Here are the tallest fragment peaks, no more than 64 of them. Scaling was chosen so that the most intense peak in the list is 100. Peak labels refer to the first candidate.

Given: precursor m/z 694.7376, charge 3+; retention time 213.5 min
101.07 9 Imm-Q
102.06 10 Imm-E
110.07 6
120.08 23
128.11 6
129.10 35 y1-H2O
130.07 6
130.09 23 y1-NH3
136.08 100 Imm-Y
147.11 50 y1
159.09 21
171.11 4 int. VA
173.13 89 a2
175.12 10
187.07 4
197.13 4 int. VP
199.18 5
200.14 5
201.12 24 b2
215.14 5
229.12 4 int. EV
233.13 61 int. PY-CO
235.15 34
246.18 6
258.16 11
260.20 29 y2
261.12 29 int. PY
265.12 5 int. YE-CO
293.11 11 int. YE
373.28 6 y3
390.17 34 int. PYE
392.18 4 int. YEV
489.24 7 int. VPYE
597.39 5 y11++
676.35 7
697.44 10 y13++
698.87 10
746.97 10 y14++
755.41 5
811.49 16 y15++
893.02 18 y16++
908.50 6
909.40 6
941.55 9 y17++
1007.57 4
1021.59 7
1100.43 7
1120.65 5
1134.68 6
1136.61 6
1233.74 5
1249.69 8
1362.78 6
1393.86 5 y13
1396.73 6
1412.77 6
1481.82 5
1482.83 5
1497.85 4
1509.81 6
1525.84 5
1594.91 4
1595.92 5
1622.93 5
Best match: TVPYEVAEIRPQVGGIIIK [99%]
Chemical formula: C96H160N24O27 | Calculated monoisotopic mass: 2081.1885 Da | Precursor mass error: +1.2 ppm | Observed mass: 2081.191 Da | Residues the ladder does not order: T1-V2, A7-E8, I9-I16

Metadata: The protein sample was treated with trypsin for digestion. MS2 spectra: HCD, acquired on orbitrap.